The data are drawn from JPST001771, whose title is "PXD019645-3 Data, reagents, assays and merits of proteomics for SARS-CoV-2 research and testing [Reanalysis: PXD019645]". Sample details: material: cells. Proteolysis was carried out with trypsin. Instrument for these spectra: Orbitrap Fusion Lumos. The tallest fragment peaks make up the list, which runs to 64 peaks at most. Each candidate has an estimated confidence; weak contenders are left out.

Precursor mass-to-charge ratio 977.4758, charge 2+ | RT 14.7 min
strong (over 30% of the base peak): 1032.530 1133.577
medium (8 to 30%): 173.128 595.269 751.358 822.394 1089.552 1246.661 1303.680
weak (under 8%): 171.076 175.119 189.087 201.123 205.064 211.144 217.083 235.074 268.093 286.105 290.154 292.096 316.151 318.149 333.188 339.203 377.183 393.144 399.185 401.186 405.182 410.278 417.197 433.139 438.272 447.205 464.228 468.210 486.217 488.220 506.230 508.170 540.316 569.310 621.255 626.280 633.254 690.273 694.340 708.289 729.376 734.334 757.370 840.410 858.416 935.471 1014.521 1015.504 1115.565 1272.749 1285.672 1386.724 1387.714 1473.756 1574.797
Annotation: y1 (175.12), b7 (751.36), b8 (822.39), y7-NH3 (858.42), y9-H2O (1015.50), y10-NH3 (1115.57), y15-NH3 (1574.80)
Best match: M(ox)QSVAAFAVSAVASQWER
Assignment confidence: tentative
Other candidates: none
Measured neutral mass: 1952.937 Da